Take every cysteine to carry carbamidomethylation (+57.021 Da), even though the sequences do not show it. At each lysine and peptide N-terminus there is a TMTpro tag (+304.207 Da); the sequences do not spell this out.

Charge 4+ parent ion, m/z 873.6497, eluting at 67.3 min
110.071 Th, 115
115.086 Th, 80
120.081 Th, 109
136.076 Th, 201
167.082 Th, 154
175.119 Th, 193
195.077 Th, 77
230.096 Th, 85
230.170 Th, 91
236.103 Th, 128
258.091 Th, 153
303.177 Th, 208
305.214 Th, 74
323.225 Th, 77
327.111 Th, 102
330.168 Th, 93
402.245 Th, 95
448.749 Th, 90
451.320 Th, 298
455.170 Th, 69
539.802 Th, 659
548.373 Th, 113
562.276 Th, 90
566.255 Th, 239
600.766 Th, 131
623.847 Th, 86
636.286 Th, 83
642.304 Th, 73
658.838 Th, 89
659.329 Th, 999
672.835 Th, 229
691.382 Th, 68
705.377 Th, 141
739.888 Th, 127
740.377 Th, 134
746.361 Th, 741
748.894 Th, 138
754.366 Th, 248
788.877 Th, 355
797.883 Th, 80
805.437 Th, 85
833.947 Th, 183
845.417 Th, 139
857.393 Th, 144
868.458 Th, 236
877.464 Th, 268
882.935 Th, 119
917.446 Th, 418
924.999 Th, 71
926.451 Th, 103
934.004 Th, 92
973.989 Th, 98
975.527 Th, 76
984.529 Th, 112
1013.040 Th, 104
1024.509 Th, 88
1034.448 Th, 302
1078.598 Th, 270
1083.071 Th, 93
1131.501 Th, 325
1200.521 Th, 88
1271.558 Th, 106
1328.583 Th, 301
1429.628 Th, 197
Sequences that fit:
- GSFSGRLS(+79.97)PAYSLGSLTGAS(+79.97)PCQSPCVQR (95%)
Theoretical neutral mass: 3490.5736 Da; Mass error: -1.1 ppm; Bond coverage: 14 of 28; Species: Homo sapiens; Order not shown by the fragments: G1-R6, L7-A10, L13-G14, L16-S20, C22-Q23
What each peak is:
110.071 Th, 115 ?
115.086 Th, 80 ?
120.081 Th, 109 immonium F
136.076 Th, 201 immonium Y
167.082 Th, 154 ?
175.119 Th, 193 y1+
195.077 Th, 77 ?
230.096 Th, 85 internal-PC-CO
230.170 Th, 91 ?
236.103 Th, 128 ?
258.091 Th, 153 internal-PC
303.177 Th, 208 y2+
305.214 Th, 74 tag ion
323.225 Th, 77 ?
327.111 Th, 102 ?
330.168 Th, 93 y5++
402.245 Th, 95 y3+
448.749 Th, 90 b6++
451.320 Th, 298 ?
455.170 Th, 69 ?
539.802 Th, 659 b8-H3PO4++
548.373 Th, 113 ?
562.276 Th, 90 y4+
566.255 Th, 239 y9++
600.766 Th, 131 y10-H3PO4++
623.847 Th, 86 b10-H3PO4++
636.286 Th, 83 y11-H3PO4++
642.304 Th, 73 y5-NH3+
658.838 Th, 89 ?
659.329 Th, 999 y5+
672.835 Th, 229 b10++
691.382 Th, 68 ?
705.377 Th, 141 b11-H3PO4++
739.888 Th, 127 ?
740.377 Th, 134 ?
746.361 Th, 741 y6+
748.894 Th, 138 b12-H3PO4++
754.366 Th, 248 b11++
788.877 Th, 355 b12-H2O++
797.883 Th, 80 b12++
805.437 Th, 85 b13-H3PO4++
833.947 Th, 183 b14-H3PO4++
845.417 Th, 139 b13-H2O++
857.393 Th, 144 y7-NH3+
868.458 Th, 236 ?
877.464 Th, 268 b15-H3PO4++
882.935 Th, 119 b14++
917.446 Th, 418 b15-H2O++
924.999 Th, 71 ?
926.451 Th, 103 b15++
934.004 Th, 92 b16-H3PO4++
973.989 Th, 98 b16-H2O++
975.527 Th, 76 ?
984.529 Th, 112 b17-H3PO4++
1013.040 Th, 104 b18-H3PO4++
1024.509 Th, 88 b17-H2O++
1034.448 Th, 302 y8+
1078.598 Th, 270 b8-H3PO4+
1083.071 Th, 93 ?
1131.501 Th, 325 y9+
1200.521 Th, 88 y10-H3PO4+
1271.558 Th, 106 y11-H3PO4+
1328.583 Th, 301 y12-H3PO4+
1429.628 Th, 197 y13-H3PO4+

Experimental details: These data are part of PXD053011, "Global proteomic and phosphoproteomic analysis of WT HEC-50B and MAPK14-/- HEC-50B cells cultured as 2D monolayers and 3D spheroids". The sample comes from Homo sapiens. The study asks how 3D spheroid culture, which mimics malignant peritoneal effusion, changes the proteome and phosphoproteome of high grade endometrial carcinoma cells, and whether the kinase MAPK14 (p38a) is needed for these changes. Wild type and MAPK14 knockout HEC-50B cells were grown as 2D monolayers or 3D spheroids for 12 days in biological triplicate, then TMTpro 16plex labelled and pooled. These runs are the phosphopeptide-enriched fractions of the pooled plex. Sample details: strain: HEC-50B; material: cells; time: 12 days culture; extract: phosphopeptides (Fe-NTA enrichment); mixed conditions: wild type and MAPK14 knockout, 2D monolayer and 3D spheroid; fraction: 4. Digestion was done with trypsin. Measured on Orbitrap Exploris 480 (HCD).